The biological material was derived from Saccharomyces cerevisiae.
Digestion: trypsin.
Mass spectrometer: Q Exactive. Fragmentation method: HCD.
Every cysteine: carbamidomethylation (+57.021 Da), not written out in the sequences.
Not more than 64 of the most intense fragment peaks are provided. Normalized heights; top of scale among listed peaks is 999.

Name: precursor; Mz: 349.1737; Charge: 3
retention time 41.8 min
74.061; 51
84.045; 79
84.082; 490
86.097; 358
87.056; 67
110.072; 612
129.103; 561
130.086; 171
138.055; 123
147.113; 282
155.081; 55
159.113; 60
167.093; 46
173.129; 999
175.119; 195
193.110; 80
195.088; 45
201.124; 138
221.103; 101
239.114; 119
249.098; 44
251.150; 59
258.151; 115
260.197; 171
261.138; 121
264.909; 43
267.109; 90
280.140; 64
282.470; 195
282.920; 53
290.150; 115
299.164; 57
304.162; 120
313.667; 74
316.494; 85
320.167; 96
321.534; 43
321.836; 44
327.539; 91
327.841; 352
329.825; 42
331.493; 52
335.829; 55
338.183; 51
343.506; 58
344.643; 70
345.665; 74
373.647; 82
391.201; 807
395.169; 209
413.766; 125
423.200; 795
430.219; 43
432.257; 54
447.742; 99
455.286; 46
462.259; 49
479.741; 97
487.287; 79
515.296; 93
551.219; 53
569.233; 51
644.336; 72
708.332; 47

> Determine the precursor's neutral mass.
Computed: 1044.499 Da. Method: (m/z − 1.00728) × 3.

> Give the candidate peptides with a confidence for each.
SLHEM[Oxidation]KER (0.99)

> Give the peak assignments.
imm. E-H2O (84.045), imm. K-NH3 (84.082), imm. L/I (86.097), imm. H (110.072), a2 (173.129), y1 (175.119), b2 (201.124), y4-CH4SO^2 (258.151), y6^3 (282.470), y4^2 (290.150), y2 (304.162), y7^3 (320.167), prec-CH4SO^3 (327.841), b3 (338.183), y5-H2O^2 (345.665), y6-CH4SO^2 (391.201), y6^2 (423.200), y3 (432.257), y7-CH4SO^2 (447.742), y7^2 (479.741), y4-CH4SO (515.296), y5-CH4SO (644.336), y5 (708.332)